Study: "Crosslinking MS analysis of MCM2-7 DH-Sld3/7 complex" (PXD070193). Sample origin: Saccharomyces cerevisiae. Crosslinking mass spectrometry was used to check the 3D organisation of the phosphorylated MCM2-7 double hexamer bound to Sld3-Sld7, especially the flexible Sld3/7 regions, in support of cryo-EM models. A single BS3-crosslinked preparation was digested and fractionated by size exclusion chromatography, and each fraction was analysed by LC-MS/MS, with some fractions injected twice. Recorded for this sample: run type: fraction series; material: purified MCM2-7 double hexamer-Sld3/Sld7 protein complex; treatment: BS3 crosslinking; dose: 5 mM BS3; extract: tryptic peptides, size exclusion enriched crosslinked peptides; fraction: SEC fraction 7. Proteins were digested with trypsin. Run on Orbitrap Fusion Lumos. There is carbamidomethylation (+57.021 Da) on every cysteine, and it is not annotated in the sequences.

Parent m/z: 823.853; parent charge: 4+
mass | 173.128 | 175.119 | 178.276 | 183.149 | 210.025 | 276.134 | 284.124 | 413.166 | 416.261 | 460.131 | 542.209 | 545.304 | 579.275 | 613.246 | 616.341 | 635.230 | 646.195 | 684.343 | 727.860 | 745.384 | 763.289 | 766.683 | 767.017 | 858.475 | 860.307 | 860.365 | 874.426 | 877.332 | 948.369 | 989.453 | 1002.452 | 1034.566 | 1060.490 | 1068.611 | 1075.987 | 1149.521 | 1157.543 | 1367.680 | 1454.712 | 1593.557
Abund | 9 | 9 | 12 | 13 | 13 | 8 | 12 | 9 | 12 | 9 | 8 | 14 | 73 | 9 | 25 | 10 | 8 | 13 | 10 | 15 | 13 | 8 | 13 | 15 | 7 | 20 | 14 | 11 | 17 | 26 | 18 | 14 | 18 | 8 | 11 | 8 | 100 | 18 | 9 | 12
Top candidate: FQDDEQNAGEDDNDIMSPLPADEEAELQR with an M+1 precursor
ID confidence: 0.99
Modified residues: none
Monoisotopic mass: 3290.3793 Da
Intensity explained: 74%
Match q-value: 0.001
Taxon: Saccharomyces cerevisiae
Observed mass: 3291.383 Da (M+1 peak)
Peak identities: 1157.543 -> y10 | 579.275 -> y10^2 | 989.453 -> y8 | 616.341 -> y5 | 1367.680 -> y12 | 1060.490 -> y9 | 948.369 -> b8 | 745.384 -> y6 | 545.304 -> y4 | 874.426 -> y7 | 684.343 -> y12^2 | 763.289 -> b6 | 284.124 -> internal-PAD | 416.261 -> y3 | 1593.557 -> b14 | 877.332 -> b7 | 727.860 -> y13^2 | 635.230 -> b5 | 175.119 -> y1 | 460.131 -> internal-DDND | 413.166 -> internal-PADE | 1454.712 -> y13 | 613.246 -> internal-PADEEA | 542.209 -> internal-PADEE | 276.134 -> b2 | 860.307 -> b7-17